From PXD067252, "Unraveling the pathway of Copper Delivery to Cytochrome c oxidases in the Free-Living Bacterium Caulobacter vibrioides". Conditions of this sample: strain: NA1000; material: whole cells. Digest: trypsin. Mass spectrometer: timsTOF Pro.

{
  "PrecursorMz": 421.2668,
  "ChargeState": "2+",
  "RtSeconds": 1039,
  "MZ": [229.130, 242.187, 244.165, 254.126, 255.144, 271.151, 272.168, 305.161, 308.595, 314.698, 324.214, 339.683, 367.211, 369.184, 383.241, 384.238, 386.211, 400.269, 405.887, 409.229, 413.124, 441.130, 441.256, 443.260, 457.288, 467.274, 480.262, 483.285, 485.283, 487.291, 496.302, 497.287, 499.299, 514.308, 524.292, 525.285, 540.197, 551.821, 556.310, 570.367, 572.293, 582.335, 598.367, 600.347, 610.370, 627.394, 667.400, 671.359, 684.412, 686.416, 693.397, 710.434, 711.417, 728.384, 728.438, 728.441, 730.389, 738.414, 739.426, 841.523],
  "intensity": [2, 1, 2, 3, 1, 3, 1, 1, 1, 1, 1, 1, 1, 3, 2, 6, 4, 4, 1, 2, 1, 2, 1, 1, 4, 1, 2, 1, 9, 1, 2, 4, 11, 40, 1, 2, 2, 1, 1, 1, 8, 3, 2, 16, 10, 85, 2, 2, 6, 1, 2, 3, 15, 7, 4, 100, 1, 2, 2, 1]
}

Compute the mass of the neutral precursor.
The neutral mass is 840.519 Da, from (m/z − 1.00728) × 2.

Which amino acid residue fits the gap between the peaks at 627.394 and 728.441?
The interval measures 101.047 and matches threonine (T), residue mass 101.048.

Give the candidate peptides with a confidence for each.
- ITLNRPK (0.99)

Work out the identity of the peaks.
244.17 → y2
271.15 → internal NR
383.24 → y3-NH3
384.24 → internal LNR
400.27 → y3
485.28 → internal TLNR
496.30 → y4-H2O
497.29 → y4-NH3
514.31 → y4
598.37 → b5
610.37 → y5-NH3
627.39 → y5
710.43 → y6-H2O
711.42 → y6-NH3
728.44 → y6
841.52 → parent

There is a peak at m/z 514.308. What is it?
Ion y4 is the peak at m/z 514.308: the last 4 residues (NRPK), charge 1+.

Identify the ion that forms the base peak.
m/z 728.441 is y6: the last 6 residues (TLNRPK), charge 1+.

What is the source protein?
3-hydroxyisobutyryl-CoA hydrolase (CCNA_01414, A0A0H3C7V7), residues 18 to 24.

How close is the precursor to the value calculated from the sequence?
The calculated m/z is 421.2663, so the error is +1.1 ppm.